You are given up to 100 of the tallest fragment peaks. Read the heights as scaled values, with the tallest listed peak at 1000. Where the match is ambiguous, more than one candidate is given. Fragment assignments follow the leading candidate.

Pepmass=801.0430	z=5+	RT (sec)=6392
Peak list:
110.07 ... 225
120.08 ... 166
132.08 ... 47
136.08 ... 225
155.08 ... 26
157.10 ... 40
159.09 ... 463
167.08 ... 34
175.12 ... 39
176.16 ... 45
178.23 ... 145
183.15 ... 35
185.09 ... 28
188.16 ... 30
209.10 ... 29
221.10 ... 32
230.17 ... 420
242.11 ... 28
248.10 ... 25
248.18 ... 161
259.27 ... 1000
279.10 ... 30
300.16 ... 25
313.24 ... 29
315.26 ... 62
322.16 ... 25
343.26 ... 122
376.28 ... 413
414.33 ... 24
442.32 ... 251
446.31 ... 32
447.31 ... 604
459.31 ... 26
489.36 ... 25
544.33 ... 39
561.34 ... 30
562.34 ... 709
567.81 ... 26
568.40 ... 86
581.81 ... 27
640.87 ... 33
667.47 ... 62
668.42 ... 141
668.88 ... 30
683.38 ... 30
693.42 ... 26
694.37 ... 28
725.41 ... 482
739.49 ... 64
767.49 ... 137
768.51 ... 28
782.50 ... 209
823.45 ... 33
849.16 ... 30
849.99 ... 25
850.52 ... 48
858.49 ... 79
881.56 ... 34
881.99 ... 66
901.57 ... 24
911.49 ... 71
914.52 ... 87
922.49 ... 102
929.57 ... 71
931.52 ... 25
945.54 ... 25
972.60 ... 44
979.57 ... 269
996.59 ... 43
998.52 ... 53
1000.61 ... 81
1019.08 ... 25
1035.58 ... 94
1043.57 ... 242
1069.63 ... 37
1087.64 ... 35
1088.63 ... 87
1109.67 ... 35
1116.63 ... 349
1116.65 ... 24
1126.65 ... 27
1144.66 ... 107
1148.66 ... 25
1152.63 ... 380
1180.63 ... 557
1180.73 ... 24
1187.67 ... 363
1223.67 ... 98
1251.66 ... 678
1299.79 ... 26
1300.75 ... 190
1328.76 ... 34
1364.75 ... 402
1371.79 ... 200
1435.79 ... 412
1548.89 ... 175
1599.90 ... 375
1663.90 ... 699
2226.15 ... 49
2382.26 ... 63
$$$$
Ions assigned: y1+ (376.28) | y2+ (447.31) | y3+ (562.34) | y4+ (725.41) | y5+ (911.49) | y6+ (998.52) | b1+ (343.26) | b2+ (442.32) | b4+ (668.42) | b5+ (767.49) | b6+ (914.52) | b7+ (1043.57) | b8+ (1180.63) | b9+ (1251.66) | b10+ (1364.75) | b11+ (1435.79) | b13+ (1663.90) | b14++ (881.99) | y3-H2O+ (544.33) | b6-CH4SO+ (850.52) | b7-CH4SO+ (979.57) | b8-CH4SO+ (1116.63) | b8-H2O++ (581.81) | b9-CH4SO+ (1187.67) | b10-CH4SO+ (1300.75) | b11-CH4SO+ (1371.79) | b13-CH4SO+ (1599.90) | b13-H2O++ (823.45) | a1+ (315.26) | a2+ (414.33) | a5+ (739.49) | a8+ (1152.63) | a9+ (1223.67) | internal GP (155.08) | internal PS-CO (157.10) | internal PS-H2O (167.08) | internal PS (185.09) | internal HA (209.10) | internal SGP (242.11) | internal YD (279.10) | internal ALD (300.16) | internal PLK[+229.1629] (568.40) | internal VPLK[+229.1629] (667.47) | internal PLK[+229.1629]VD (782.50) | internal PLK[+229.1629]VDF (929.57) | H immonium (110.07) | F immonium (120.08) | Y immonium (136.08) | W immonium (159.09) | whole tag (230.17)
Top candidate: [+229.1629]-LVPEVM[+15.9949]EHALALDVPLK[+229.1629]VDFASGPSWYDAK[+229.1629] [99%]
PTMs: a TMT 6/10/11-plex tag on the N-terminus, oxidation on M6, a TMT 6/10/11-plex tag on K17 and a TMT 6/10/11-plex tag on K30
Calculated mass: 4000.1628 Da
Precursor error: +3.9 ppm
Backbone bonds with an ion: 18 of 29
Observed mass: 4000.179 Da
Stretches of unproven order: P3-E4, L12-D13, P15-P24

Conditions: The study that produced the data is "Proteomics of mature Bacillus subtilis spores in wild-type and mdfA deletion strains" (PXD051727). Organism of origin: Bacillus subtilis PY79. Recorded for this sample: strain: PY79; material: mature spores; extract: high pH reversed-phase peptide fraction; fraction: 6. Digested with trypsin. Spectra from Orbitrap Fusion.